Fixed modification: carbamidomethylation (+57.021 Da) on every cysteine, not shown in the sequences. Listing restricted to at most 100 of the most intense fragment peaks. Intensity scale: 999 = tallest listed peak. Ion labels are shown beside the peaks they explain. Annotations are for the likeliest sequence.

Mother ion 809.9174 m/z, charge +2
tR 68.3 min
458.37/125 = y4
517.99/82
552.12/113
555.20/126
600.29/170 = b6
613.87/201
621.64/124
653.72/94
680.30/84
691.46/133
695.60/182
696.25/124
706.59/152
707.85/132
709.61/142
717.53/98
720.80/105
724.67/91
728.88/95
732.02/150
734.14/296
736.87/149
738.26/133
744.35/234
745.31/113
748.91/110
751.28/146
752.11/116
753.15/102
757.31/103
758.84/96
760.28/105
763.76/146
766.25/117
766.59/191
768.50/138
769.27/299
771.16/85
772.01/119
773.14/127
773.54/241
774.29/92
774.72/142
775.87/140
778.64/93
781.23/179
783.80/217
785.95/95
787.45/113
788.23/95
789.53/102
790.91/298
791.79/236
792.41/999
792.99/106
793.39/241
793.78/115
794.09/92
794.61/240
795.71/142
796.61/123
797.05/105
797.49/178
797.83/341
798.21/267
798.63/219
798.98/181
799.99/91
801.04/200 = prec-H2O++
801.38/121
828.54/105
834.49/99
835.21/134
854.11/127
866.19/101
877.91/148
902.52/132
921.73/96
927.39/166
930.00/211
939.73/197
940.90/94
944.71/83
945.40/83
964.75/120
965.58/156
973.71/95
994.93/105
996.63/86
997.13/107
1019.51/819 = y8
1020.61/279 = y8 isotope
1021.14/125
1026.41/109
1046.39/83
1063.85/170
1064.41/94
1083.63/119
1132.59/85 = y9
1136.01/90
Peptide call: LGDSNLPDWYAVLR
Chance of being right: 90%
Elemental formula: C74H111N19O22; Calculated monoisotopic mass: 1617.8151 Da; Error: +3.2 ppm; Explained intensity: 11%; Backbone bonds with an ion: 3 of 13

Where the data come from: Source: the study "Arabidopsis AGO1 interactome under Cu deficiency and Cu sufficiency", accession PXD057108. The sample is from Arabidopsis thaliana. Sample conditions: strain: Col-0; material: seedlings; time: 12 days growth; extract: Strep-Tactin affinity purification of TST-AGO1 complexes. Digestion: trypsin. Run on Orbitrap Fusion, fragmented with CID. Low-resolution MS/MS; allow 0.5 m/z on fragment masses.